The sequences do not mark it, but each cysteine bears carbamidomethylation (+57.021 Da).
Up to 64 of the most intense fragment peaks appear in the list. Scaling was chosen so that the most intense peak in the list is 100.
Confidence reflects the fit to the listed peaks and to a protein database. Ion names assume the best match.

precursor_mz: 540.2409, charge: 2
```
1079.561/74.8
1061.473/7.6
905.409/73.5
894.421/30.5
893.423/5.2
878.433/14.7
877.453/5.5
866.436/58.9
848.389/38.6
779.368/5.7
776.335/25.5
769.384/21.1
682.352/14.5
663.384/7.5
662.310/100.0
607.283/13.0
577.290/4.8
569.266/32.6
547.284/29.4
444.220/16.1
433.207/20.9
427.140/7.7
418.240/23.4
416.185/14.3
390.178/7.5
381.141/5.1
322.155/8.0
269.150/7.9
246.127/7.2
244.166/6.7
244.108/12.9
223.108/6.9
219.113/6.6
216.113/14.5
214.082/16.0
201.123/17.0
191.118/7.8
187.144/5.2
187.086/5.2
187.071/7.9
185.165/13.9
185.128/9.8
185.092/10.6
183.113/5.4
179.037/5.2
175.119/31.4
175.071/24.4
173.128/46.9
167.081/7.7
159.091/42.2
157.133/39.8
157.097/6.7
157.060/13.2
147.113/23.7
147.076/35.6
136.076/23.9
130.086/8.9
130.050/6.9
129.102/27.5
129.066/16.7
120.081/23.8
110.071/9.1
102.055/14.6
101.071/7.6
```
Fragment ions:
175.119: y1
418.240: y4
547.284: y5
662.310: y6
848.389: y7
905.409: y8
175.071: b2
416.185: y7-NH3++
157.060: b2-H2O
214.082: b3-H2O
147.076: a2
102.055: imm E
159.091: imm W
Leading candidate: SSGWDESGVR - firm, 99%
Formula: C44H66N14O18; Precursor mass error: -0.7 ppm; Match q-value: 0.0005; Neutral mass: 1078.467 Da; Order not fixed by the main ion series: S7-V9

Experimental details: The origin of the sample is Nicotiana benthamiana. Experimental condition: material: leaf nuclear fractions and isolated Cajal bodies; extract: fluorescence-activated sorted nuclei and particles, crosslink reversed; method: label-free, Orbitrap Exploris 480, top20 HCD; pooled peak list. Digestion protease: trypsin. Fragments with a clear isotope pattern were recalculated as singly charged ions.